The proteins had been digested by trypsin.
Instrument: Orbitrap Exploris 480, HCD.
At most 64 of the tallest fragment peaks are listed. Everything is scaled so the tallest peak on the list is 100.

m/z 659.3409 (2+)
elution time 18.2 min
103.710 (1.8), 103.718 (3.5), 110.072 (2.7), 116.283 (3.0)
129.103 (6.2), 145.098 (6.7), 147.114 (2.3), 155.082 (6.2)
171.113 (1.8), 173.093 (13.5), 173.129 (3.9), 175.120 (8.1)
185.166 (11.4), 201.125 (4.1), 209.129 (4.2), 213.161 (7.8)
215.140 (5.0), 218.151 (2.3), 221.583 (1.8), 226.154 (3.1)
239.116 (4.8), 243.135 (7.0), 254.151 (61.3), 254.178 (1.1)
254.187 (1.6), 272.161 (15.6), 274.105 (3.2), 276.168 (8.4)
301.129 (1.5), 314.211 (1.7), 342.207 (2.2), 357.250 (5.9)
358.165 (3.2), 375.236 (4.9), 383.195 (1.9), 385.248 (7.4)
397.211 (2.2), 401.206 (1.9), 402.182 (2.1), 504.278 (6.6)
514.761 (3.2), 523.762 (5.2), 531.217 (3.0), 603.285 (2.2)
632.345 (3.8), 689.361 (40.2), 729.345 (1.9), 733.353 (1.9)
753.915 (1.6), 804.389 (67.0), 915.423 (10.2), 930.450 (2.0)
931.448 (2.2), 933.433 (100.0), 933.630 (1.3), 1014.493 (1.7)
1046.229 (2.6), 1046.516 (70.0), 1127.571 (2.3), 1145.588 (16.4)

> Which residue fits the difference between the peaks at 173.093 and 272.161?
With a residue mass of 99.068, valine (V) matches the gap of 99.068.

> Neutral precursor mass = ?
Neutral mass = 2 × (m/z − 1.00728) = 1316.667 Da.

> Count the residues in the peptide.
Length: 12 residues.

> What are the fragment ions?
145.098 -> a2, 155.082 -> b2-H2O, 173.093 -> b2, 173.129 -> int(TV-CO), 175.120 -> y1, 185.166 -> int(VL-CO), 201.125 -> int(TV), 213.161 -> int(VL), 215.140 -> int(LE-CO), 243.135 -> int(LE), 254.151 -> b3-H2O, 272.161 -> b3, 276.168 -> y2, 314.211 -> int(TVL), 342.207 -> int(VLE), 357.250 -> a4, 358.165 -> int(LED), 375.236 -> y3, 385.248 -> b4, 504.278 -> y4, 514.761 -> y9-H2O^2, 523.762 -> y9^2, 632.345 -> y5, 689.361 -> y6, 804.389 -> y7, 915.423 -> y8-H2O, 933.433 -> y8, 1046.516 -> y9, 1127.571 -> y10-H2O, 1145.588 -> y10

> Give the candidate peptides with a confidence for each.
ATVLEDGQEVTR, probability 99%